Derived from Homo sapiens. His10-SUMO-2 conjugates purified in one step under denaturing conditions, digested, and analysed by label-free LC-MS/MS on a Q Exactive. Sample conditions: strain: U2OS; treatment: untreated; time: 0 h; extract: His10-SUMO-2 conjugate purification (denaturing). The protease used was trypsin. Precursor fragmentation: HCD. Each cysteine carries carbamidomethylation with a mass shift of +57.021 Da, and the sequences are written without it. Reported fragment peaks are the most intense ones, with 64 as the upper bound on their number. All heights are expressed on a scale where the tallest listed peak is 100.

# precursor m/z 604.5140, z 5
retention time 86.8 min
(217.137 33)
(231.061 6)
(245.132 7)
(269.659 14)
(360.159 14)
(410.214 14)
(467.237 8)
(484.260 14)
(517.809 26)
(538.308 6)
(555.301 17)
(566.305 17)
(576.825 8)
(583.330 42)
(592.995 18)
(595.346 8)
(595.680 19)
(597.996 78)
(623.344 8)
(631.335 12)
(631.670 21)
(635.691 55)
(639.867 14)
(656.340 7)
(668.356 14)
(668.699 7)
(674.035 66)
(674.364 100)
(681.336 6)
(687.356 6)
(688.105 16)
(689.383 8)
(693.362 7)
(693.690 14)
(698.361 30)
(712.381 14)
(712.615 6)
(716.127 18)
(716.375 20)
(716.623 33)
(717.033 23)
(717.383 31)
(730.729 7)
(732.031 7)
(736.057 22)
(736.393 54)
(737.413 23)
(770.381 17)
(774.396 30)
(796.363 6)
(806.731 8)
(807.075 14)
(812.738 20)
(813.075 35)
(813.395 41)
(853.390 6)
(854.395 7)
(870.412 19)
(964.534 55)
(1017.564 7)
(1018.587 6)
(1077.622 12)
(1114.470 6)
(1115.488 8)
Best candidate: [+43.0058]-NLRGVDDGEDIPREMLMGIYERIRK (confidence 90%)
Mods: carbamylation on the N-terminus
Theoretical neutral mass: 3017.5175 Da
Mass error: +5.3 ppm
Share of listed intensity explained: 58%
Observed mass: 3017.534 Da
Assignments: y16³⁺ isotope 674.364, y14³⁺ 597.996, y16³⁺ 674.035, y15³⁺ 635.691, y18³⁺ isotope 736.393, b5 583.330, b7 813.395, y20³⁺ isotope 813.075, b6 698.361, y19³⁺ 774.396, y8²⁺ 517.809, y17³⁺ 717.033, y18³⁺ 736.057, y20³⁺ 812.738, b8 870.412, b5-NH3 566.305, y10²⁺ 639.867, b3-NH3 410.214, b4 484.260, b4-NH3 467.237, y8-NH3 1017.564, b8-NH3 853.390, b6-NH3 681.336, internal DD 231.061, b7-NH3 796.363, b10 1114.470
Probable co-eluting peptide: MLDILAEYLK, charge 2, m/z 604.84; its peaks: b2 245.132, b3 360.159, y5 623.344, y8 964.534, y9 1077.622